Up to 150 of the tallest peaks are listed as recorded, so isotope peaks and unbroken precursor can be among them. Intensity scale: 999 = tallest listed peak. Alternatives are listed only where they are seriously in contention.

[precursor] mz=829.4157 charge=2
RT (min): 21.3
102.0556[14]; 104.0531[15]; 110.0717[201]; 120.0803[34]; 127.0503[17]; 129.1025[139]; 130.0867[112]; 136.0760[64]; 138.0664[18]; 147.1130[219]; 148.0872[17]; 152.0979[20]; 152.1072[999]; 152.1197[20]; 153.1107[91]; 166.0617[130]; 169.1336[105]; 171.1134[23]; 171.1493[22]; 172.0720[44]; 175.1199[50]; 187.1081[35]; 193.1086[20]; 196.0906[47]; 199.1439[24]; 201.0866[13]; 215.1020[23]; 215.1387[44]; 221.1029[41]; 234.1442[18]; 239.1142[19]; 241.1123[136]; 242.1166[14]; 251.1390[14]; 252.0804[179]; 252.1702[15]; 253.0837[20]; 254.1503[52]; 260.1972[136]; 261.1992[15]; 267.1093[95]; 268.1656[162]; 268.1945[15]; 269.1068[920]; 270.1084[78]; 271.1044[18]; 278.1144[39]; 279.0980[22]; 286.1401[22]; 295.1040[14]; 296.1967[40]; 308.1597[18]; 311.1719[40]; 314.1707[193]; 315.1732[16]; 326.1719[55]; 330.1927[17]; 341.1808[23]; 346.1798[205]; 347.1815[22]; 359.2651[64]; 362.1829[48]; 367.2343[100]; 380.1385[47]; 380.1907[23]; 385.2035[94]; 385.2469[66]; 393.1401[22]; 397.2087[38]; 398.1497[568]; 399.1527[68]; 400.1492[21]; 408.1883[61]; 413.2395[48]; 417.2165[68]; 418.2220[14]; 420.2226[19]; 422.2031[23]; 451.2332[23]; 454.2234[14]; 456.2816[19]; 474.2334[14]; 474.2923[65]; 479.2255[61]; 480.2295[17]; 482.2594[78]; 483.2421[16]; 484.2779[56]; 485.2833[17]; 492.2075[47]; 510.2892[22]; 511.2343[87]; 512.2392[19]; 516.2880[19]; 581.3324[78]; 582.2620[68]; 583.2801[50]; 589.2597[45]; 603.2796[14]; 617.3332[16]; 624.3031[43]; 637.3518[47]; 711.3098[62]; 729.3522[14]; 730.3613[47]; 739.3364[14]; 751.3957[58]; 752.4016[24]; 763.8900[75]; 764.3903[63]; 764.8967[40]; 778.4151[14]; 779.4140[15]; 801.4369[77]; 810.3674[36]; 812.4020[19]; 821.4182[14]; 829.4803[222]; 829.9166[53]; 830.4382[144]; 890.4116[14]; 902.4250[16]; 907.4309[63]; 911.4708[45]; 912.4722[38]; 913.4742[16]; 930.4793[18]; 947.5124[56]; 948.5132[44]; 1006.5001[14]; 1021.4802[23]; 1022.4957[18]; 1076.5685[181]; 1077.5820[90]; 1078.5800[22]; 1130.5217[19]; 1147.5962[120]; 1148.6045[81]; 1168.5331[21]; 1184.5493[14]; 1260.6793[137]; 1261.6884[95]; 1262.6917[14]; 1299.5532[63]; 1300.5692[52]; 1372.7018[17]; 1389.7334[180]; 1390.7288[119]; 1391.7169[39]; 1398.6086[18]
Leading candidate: MHELAEK[Crotonyl]NYDVIK
How sure: near certain
Chemical formula: C74H116N18O23S
Calculated mass: 1656.8181 Da
Intensity explained: 54%
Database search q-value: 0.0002
Taxon: Escherichia coli
Measured neutral mass: 1656.817 Da
Order not shown by the fragments: none
Peak annotations: y1 (147.1130), y2 (260.1972), y3 (359.2651), y4 (474.2923), y5 (637.3518), y6 (751.3957), y7 (947.5124), y8 (1076.5685), y9 (1147.5962), y10 (1260.6793), y11 (1389.7334), y12++ (763.8900), b2 (269.1068), b3 (398.1497), b4 (511.2343), b5 (582.2620), b6 (711.3098), b7 (907.4309), b7++ (454.2234), b8 (1021.4802), b9 (1184.5493), b10 (1299.5532), b11 (1398.6086), y1-H2O (129.1025), y1-NH3 (130.0867), y4-H2O (456.2816), y7-NH3 (930.4793), y11-NH3 (1372.7018), b3-H2O (380.1385), b7-NH3 (890.4116), a2 (241.1123), int DV-CO (187.1081), int AE (201.0866), int DV (215.1020), int HE-CO (239.1142), int HE (267.1093), int NY (278.1144), int YD (279.0980), int EK[Crotonyl]-H2O (308.1597), int K[Crotonyl]N (311.1719), int ELA (314.1707), int EK[Crotonyl] (326.1719), int HEL-H2O (362.1829), int HEL (380.1907), int NYD (393.1401), int AEK[Crotonyl] (397.2087), int K[Crotonyl]NY (474.2334), int NYDV (492.2075), int LAEK[Crotonyl] (510.2892), int K[Crotonyl]NYD (589.2597), int EK[Crotonyl]NY (603.2796), immonium E (102.0556), immonium M (104.0531), immonium H (110.0717), immonium Y (136.0760), a2 isotope (242.1166), y2 isotope (261.1992), b2 isotope (270.1084), int ELA isotope (315.1732), b3 isotope (399.1527), b4 isotope (512.2392), y6 isotope (752.4016), y12++ isotope (764.3903), y12++ 2nd isotope (764.8967), y7 isotope (948.5132), y9 isotope (1148.6045), y10 isotope (1261.6884), y10 2nd isotope (1262.6917), y11 isotope (1390.7288)

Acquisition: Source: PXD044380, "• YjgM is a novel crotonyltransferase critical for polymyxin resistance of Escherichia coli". The sample is from Escherichia coli. Whole-cell protein digested with trypsin; crotonyl-lysine peptides enriched with anti-crotonyl resin; nanoLC on a 15 cm C18 column with a 40 min gradient; NSI Q Exactive Plus MS/MS. Sample details: material: whole-cell protein; genotype: wild type; extract: crotonyl-lysine peptide enrichment. The digest was prepared with trypsin. Which fragmentation method? HCD.